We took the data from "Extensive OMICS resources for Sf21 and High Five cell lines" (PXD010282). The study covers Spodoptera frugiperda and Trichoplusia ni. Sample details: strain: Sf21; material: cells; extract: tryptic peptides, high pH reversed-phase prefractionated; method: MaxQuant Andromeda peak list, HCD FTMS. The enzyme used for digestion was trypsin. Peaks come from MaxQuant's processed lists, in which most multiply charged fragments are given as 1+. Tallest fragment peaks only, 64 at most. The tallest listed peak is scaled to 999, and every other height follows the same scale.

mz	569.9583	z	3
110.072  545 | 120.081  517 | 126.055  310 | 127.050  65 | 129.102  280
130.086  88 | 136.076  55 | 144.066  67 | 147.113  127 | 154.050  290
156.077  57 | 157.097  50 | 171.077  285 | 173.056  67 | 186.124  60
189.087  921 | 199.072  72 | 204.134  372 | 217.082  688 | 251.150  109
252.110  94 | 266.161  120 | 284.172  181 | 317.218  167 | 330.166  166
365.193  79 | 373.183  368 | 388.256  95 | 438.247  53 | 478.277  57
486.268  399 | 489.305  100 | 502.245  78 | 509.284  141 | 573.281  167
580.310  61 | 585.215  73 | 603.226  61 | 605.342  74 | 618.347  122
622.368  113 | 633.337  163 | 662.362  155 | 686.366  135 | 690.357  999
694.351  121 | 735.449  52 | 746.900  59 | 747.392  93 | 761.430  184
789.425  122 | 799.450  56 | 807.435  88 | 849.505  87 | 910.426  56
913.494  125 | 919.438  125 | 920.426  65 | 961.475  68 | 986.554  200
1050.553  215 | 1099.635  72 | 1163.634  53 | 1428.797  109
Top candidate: RTDIFGVGDEETAIGK 0.99
Mods: none
Calculated mass: 1706.8475 Da
Precursor error: +3.2 ppm
Bond coverage: 12 of 15
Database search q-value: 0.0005
Observed mass: 1706.853 Da
Residues whose order the peaks leave open: R1-D3, G8-D9
Peak annotations: immonium F at 120.081, y_1-H2O at 129.102, y_1-NH3 at 130.086, y_1 at 147.113, y_2-H2O at 186.124, y_2 at 204.134, y_3 at 317.218, int TDI at 330.166, y_7-H2O²⁺ at 365.193, b_3 at 373.183, y_4 at 388.256, b_4 at 486.268, y_5 at 489.305, a_5 at 605.342, y_6 at 618.347, b_5 at 633.337, a_6 at 662.362, b_6 at 690.357, y_7 at 747.392, a_7 at 761.430, b_7 at 789.425, y_9 at 919.438, b_9 at 961.475